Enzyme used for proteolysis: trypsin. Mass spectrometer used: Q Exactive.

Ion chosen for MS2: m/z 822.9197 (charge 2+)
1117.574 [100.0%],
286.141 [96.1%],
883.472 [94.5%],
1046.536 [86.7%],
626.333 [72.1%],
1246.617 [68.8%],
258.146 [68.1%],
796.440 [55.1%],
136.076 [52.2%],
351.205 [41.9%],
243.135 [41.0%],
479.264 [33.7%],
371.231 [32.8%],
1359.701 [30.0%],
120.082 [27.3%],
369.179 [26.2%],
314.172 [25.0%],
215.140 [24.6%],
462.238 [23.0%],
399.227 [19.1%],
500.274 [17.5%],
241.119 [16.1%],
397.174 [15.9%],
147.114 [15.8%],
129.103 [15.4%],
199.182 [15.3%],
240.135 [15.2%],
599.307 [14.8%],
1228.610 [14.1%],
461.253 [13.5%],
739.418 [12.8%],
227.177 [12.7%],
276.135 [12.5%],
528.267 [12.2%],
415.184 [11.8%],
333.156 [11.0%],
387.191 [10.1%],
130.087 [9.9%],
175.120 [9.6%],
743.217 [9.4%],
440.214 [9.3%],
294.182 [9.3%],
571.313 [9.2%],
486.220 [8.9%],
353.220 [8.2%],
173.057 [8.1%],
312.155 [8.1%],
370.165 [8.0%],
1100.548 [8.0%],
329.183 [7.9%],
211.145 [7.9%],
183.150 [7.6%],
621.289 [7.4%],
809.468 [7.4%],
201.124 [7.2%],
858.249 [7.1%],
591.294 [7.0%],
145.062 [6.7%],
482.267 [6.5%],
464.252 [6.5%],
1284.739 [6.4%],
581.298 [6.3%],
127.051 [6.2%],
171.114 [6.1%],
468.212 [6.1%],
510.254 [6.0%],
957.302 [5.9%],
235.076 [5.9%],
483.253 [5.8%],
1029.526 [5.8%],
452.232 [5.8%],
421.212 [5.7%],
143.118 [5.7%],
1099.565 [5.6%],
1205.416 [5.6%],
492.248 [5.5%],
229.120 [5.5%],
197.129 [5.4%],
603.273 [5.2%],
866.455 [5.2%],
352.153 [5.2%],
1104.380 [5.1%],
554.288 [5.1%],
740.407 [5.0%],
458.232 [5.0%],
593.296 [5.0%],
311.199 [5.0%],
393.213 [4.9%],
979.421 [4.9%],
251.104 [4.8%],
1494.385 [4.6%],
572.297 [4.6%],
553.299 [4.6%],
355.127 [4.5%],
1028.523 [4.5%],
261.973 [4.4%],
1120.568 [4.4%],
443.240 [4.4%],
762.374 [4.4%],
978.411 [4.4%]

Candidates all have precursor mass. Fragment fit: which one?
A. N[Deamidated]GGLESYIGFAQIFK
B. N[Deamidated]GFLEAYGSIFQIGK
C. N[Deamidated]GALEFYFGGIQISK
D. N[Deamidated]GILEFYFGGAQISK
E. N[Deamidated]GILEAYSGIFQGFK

Final answer: E, N[Deamidated]GILEAYSGIFQGFK. The number of matched b and y ions is 3 for A, 2 for B, 3 for C, 8 for D and 18 for E.

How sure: secure
Labelled peaks:
m/z 1117.574: y10
m/z 286.141: b3
m/z 883.472: y8
m/z 1046.536: y9
m/z 626.333: y5
m/z 1246.617: y11
m/z 258.146: a3
m/z 796.440: y7
m/z 136.076: immonium Y
m/z 351.205: y3
m/z 243.135: LE internal
m/z 479.264: y4
m/z 371.231: a4
m/z 1359.701: y12
m/z 120.082: immonium F
m/z 314.172: LEA internal
m/z 215.140: LE-CO internal
m/z 462.238: y4-NH3
m/z 399.227: b4
m/z 500.274: a5
m/z 147.114: y1
m/z 129.103: y1-H2O
m/z 199.182: IL-CO internal
m/z 599.307: b6
m/z 1228.610: y11-H2O
m/z 461.253: y4-H2O
m/z 739.418: y6
m/z 227.177: IL internal
m/z 276.135: FQ internal
m/z 528.267: b5
m/z 333.156: FQG internal
m/z 130.087: y1-NH3
m/z 294.182: y2
m/z 571.313: a6
m/z 173.057: b2
m/z 1100.548: y10-NH3
m/z 145.062: a2
m/z 581.298: b6-H2O
m/z 171.114: GI internal
m/z 510.254: b5-H2O
m/z 421.212: YSGI internal
m/z 143.118: GI-CO internal
m/z 1099.565: y10-H2O
m/z 251.104: YS internal
m/z 1028.523: y9-H2O
m/z 762.374: b7